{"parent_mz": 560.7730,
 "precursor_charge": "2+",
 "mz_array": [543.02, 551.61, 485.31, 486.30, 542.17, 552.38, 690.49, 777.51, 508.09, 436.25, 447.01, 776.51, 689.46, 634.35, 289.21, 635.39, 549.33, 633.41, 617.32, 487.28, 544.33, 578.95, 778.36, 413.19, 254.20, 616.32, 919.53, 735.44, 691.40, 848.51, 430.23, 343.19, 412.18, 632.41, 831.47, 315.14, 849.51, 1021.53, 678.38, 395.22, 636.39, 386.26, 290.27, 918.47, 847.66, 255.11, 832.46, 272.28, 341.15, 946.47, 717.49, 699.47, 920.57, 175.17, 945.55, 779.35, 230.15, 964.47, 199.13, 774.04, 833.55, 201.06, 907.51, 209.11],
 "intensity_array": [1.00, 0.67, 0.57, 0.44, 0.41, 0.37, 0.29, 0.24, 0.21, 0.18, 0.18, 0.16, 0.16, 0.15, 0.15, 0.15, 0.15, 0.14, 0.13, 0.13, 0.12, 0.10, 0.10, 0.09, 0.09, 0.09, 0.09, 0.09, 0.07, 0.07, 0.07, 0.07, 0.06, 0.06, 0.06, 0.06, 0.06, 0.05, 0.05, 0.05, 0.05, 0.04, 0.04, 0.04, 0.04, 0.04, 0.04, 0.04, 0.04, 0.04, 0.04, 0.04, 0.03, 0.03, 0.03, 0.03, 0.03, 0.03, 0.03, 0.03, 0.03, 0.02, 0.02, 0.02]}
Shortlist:
1. VGS[+27.9949]NGELFGGR (confidence 75%)
2. [+27.9949]-VGSNGELFGGR (confidence 15%)
Too few site-determining ions to place the modification firmly.
Fragment assignments for the leading candidate:
| m/z | ion |
|---|---|
| 175.17 | y1 +R |
| 289.21 | y3 +GG |
| 436.25 | y4 +F |
| 549.33 | y5 +L |
| 678.38 | y6 +E |
| 735.44 | y7 +G |
| 964.47 | y9 +S[+27.9949]N |
| 1021.53 | y10 +G |
| 386.26 | b4 |
| 717.49 | y7-H2O |
| 831.47 | y8-H2O |
| 254.20 | b3-H2O |
| 544.33 | a6 |
| 918.47 | a10 |
| 551.61 | precursor-H2O(2+) |

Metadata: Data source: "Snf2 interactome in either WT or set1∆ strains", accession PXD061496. Organism(s): Saccharomyces cerevisiae. The sample: material: Snf2-GFP affinity purification; extract: GFP nanobody pull-down, in-gel trypsin digest. The enzyme used for digestion was trypsin. The mass spectrometer used for acquisition was Orbitrap Fusion. Fragment tolerance: 0.5 m/z.